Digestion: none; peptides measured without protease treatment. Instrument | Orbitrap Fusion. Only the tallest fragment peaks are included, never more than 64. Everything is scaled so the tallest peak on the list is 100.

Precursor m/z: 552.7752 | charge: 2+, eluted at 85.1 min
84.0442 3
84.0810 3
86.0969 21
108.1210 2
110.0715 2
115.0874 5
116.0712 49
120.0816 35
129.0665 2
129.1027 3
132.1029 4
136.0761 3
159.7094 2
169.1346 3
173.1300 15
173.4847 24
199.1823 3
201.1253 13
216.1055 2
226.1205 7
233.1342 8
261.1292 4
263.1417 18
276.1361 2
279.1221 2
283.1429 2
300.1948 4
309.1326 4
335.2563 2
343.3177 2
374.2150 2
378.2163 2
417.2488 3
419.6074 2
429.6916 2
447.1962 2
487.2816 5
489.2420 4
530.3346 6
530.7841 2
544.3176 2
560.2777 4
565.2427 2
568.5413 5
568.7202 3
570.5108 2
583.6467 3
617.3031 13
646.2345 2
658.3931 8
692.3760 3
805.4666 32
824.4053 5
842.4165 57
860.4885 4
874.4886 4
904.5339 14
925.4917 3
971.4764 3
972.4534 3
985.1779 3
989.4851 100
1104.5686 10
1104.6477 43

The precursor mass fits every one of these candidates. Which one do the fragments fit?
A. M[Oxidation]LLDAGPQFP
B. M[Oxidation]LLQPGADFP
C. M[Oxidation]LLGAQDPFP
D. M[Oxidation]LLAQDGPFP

Answer: A (M[Oxidation]LLDAGPQFP). How many b and y ions does each candidate match? 9 for A, 6 for B, 6 for C and 6 for D.

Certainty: 0.99
Fragment assignments:
| m/z | ion |
|---|---|
| 116.07 | y1 |
| 263.14 | y2 |
| 261.13 | b2 |
| 374.22 | b3 |
| 489.24 | b4 |
| 560.28 | b5 |
| 617.30 | b6 |
| 842.42 | b8 |
| 989.49 | b9 |
| 824.41 | b8-H2O |
| 925.49 | b9-CH4SO |
| 971.48 | b9-H2O |
| 972.45 | b9-NH3 |
| 233.13 | a2 |
| 129.07 | AG internal |
| 226.12 | PQ internal |
| 276.14 | QF internal |
| 283.14 | GPQ internal |
| 84.04 | imm(Q-NH3) |
| 86.10 | imm(L/I) |
| 120.08 | imm(F) |